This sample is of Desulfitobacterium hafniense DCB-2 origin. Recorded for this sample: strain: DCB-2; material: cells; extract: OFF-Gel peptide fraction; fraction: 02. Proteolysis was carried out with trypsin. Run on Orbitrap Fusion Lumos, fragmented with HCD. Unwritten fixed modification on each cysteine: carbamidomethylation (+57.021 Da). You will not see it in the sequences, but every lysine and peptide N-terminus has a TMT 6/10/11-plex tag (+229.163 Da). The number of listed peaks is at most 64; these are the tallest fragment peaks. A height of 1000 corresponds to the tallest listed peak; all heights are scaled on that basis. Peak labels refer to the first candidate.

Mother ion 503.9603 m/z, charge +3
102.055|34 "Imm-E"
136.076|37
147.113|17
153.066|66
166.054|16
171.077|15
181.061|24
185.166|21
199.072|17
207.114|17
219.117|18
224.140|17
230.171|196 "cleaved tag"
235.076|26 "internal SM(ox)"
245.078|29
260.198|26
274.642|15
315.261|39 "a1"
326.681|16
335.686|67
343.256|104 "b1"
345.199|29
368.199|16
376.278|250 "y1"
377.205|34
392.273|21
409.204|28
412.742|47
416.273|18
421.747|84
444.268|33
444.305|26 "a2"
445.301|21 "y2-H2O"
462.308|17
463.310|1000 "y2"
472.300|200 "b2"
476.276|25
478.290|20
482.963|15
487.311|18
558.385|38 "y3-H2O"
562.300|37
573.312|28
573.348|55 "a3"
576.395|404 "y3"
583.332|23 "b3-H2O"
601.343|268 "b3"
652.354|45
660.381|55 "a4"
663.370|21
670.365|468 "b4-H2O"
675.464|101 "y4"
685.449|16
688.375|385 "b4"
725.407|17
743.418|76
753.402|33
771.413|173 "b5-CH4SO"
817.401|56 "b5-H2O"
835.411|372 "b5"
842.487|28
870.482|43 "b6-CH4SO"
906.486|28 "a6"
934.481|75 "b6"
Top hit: IEESM(ox)VLSK (near certain, 99%)
Modified residues: oxidation on M5
Molecular formula: C60[13C]8H118N12[15N]2O21S
Monoisotopic mass: 1508.8526 Da
Precursor mass error: +4.3 ppm
Intensity explained: 80%
Cleavages seen: 8 of 8
Protein match: Fatty acid biosynthesis transcriptional regulator (Dhaf_3822, B8FRS8)
Position in protein: 93-101
Taxon: Desulfitobacterium hafniense
Order taken from the database: none